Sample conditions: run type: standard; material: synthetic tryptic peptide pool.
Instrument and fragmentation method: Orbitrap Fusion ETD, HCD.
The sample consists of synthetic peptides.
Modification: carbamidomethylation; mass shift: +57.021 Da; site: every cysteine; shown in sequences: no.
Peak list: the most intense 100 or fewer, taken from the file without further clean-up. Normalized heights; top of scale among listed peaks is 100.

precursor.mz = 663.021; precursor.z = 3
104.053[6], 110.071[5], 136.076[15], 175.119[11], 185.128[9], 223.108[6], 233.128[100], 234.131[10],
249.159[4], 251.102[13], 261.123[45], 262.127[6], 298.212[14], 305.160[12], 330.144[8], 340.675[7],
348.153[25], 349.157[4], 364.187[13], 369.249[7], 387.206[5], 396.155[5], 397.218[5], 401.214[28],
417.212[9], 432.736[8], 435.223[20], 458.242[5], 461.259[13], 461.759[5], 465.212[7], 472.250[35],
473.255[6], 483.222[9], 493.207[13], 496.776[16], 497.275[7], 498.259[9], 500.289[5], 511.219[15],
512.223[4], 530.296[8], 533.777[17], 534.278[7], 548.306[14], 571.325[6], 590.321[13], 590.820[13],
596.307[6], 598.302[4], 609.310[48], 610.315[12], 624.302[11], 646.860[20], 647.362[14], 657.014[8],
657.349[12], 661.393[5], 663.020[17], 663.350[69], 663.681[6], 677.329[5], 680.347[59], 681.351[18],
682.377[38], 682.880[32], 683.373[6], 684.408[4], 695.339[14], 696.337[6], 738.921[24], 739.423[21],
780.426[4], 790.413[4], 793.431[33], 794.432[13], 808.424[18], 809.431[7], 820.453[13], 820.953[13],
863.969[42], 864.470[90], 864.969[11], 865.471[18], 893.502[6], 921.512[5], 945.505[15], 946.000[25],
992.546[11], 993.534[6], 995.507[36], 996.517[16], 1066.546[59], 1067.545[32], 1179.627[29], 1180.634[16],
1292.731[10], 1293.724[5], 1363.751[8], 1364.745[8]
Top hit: PYSYIALIAMAIAHAPER, almost certain
PTMs: none | Chemical formula: C92H143N23O24S | Calculated monoisotopic mass: 1986.0397 Da | Explained intensity: 87% | Backbone bonds with an ion: 16 of 17 | Peptide ends: one end was not made by the enzyme
Marked peaks:
- 175.119: y1+
- 401.214: y3+
- 472.250: y4+
- 609.310: y5+
- 305.160: y5++
- 680.347: y6+
- 340.675: y6++
- 793.431: y7+
- 397.218: y7++
- 864.470: y8+
- 432.736: y8++
- 995.507: y9+
- 498.259: y9++
- 1066.546: y10+
- 533.777: y10++
- 1179.627: y11+
- 590.321: y11++
- 646.860: y12++
- 1363.751: y13+
- 682.377: y13++
- 738.921: y14++
- 820.453: y15++
- 863.969: y16++
- 945.505: y17++
- 261.123: b2+
- 348.153: b3+
- 511.219: b4+
- 624.302: b5+
- 695.339: b6+
- 808.424: b7+
- 921.512: b8+
- 992.546: b9+
- 330.144: b3-H2O+
- 493.207: b4-H2O+
- 677.329: b6-H2O+
- 790.413: b7-H2O+
- 233.128: a2+
- 483.222: a4+
- 596.307: a5+
- 780.426: a7+
- 893.502: a8+
- 657.014: parent-H2O+++
- 657.349: parent-NH3+++
- 663.020: parent+++
- 185.128: internal-IA
- 223.108: internal-YS-CO
- 251.102: internal-YS
- 298.212: internal-IAL
- 364.187: internal-SYI
- 369.249: internal-ALIA
- 387.206: internal-IAMA
- 435.223: internal-SYIA
- 104.053: immonium M
- 110.071: immonium H
- 136.076: immonium Y
- 234.131: a2+ M+1
- 262.127: b2+ M+1
- 349.157: b3+ M+1
- 473.255: y4+ M+1
- 512.223: b4+ M+1
- 534.278: y10++ M+1
- 590.820: y11++ M+1
- 610.315: y5+ M+1
- 647.362: y12++ M+1
- 681.351: y6+ M+1
- 682.880: y13++ M+1
- 683.373: y13++ M+2
- 696.337: b6+ M+1
- 739.423: y14++ M+1
- 794.432: y7+ M+1
- 809.431: b7+ M+1
- 820.953: y15++ M+1
- 865.471: y8+ M+1
- 946.000: y17++ M+1
- 993.534: b9+ M+1
- 996.517: y9+ M+1
- 1067.545: y10+ M+1
- 1180.634: y11+ M+1
- 1364.745: y13+ M+1